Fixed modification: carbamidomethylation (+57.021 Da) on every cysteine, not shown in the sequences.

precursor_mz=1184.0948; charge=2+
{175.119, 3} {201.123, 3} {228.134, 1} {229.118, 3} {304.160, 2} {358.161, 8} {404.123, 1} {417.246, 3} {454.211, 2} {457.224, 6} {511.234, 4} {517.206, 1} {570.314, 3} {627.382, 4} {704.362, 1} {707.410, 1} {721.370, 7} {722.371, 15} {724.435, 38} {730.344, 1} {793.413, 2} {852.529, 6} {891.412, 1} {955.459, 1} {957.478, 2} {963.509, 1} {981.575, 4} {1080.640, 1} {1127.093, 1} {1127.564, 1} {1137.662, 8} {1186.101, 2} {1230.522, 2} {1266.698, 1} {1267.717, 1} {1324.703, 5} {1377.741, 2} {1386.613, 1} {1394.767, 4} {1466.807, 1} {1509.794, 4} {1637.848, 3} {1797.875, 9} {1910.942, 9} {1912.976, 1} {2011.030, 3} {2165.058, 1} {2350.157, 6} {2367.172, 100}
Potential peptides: {"DIEVLCQDQEGVEKPPIIER": "99%"}
Theoretical neutral mass: 2366.1788 Da | Precursor mass error: -1.6 ppm | Matched intensity: 79% | Bond coverage: 17 of 19 | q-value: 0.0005 | From protein: Microtubule-associated protein RP/EB family member 1 (NEMVEDRAFT_v1g196354, A7RFB4) | Position in protein: 164-183 | Protein's organism: Nematostella vectensis | Order not shown by the fragments: D1-I2, P16-I17
Ions assigned:
{175.119, 3}[y1] {201.123, 3}[a2] {228.134, 1}[?] {229.118, 3}[b2] {304.160, 2}[y2] {358.161, 8}[b3] {404.123, 1}[int. CQD] {417.246, 3}[y3] {454.211, 2}[?] {457.224, 6}[b4] {511.234, 4}[?] {517.206, 1}[int. LCQD] {570.314, 3}[b5] {627.382, 4}[y5] {704.362, 1}[?] {707.410, 1}[y6-17] {721.370, 7}[?] {722.371, 15}[?] {724.435, 38}[y6] {730.344, 1}[b6] {793.413, 2}[?] {852.529, 6}[y7] {891.412, 1}[?] {955.459, 1}[?] {957.478, 2}[?] {963.509, 1}[?] {981.575, 4}[y8] {1080.640, 1}[y9] {1127.093, 1}[?] {1127.564, 1}[?] {1137.662, 8}[y10] {1186.101, 2}[?] {1230.522, 2}[b10] {1266.698, 1}[y11] {1267.717, 1}[?] {1324.703, 5}[?] {1377.741, 2}[y12-17] {1386.613, 1}[b12] {1394.767, 4}[y12] {1466.807, 1}[?] {1509.794, 4}[y13] {1637.848, 3}[y14] {1797.875, 9}[y15] {1910.942, 9}[y16] {1912.976, 1}[?] {2011.030, 3}[?] {2165.058, 1}[?] {2350.157, 6}[?] {2367.172, 100}[p]

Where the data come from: The sample was sourced from Nematostella vectensis. The proteins had been digested by trypsin. Spectrometer: Q Exactive. Where isotope peaks gave a fragment's charge, it was converted to its singly charged m/z.